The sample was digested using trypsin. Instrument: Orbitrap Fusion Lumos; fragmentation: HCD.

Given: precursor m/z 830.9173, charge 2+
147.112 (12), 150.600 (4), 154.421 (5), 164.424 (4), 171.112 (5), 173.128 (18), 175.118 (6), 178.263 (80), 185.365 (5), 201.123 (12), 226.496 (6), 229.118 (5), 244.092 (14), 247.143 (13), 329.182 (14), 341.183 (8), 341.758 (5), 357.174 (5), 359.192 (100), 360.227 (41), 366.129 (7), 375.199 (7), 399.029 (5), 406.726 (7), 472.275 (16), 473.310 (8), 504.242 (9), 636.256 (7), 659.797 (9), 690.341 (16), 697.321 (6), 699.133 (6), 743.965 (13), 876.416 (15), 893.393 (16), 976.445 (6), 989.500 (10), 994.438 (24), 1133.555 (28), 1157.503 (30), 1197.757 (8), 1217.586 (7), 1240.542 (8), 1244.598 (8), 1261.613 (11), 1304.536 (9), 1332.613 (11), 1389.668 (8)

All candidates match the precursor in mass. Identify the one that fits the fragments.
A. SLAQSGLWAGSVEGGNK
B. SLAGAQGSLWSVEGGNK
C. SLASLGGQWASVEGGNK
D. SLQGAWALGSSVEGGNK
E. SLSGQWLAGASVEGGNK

Result: B, SLAGAQGSLWSVEGGNK. The b and y ion matches total 7 for A, 11 for B, 8 for C, 6 for D and 5 for E.

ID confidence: secure, 99%
Fragment matches: 147.112 (y1), 375.199 (y4), 504.242 (y5), 690.341 (y7), 876.416 (y8), 989.500 (y9), 1133.555 (y11), 1261.613 (y12), 1389.668 (y14), 201.123 (b2), 329.182 (b4), 1244.598 (y12-NH3), 173.128 (a2), 244.092 (int(EGG))